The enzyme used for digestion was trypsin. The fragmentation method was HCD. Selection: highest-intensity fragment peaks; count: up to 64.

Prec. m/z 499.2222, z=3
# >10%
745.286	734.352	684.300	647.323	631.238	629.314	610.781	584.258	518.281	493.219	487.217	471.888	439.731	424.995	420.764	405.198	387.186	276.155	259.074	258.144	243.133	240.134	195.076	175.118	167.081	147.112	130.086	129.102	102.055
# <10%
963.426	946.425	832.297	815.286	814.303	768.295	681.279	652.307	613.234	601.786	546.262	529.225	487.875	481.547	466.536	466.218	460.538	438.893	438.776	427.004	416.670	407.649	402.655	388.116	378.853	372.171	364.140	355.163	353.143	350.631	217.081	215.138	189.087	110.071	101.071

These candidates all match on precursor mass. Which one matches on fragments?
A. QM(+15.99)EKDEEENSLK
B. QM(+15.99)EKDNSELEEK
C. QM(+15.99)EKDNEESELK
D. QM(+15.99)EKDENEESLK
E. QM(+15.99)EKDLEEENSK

Choice B, QM(+15.99)EKDNSELEEK.

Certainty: very high, 99%
Fragment annotation: y1 +K = 147.112; y2 +E = 276.155; y3 +E = 405.198; y4 +L = 518.281; y5 +E = 647.323; y6 +S = 734.352; y8 +DN = 963.426; y9²⁺ +K = 546.262; y10²⁺ +E = 610.781; y11²⁺ +M(+15.99) = 684.300; y1-H2O = 129.102; y1-NH3 = 130.086; y2-H2O = 258.144; y3-H2O = 387.186; y5-H2O = 629.314; y10-H2O²⁺ = 601.786; y11-CH4SO²⁺ = 652.307; b2-NH3 = 259.074; b3-NH3 = 388.116; b5-NH3 = 631.238; b6-NH3 = 745.286; a1 = 101.071; prec-H2O³⁺ = 493.219; int SE-CO = 189.087; int EL-CO = 215.138; int SE = 217.081; int EL = 243.133; int EKDN = 487.217; imm E = 102.055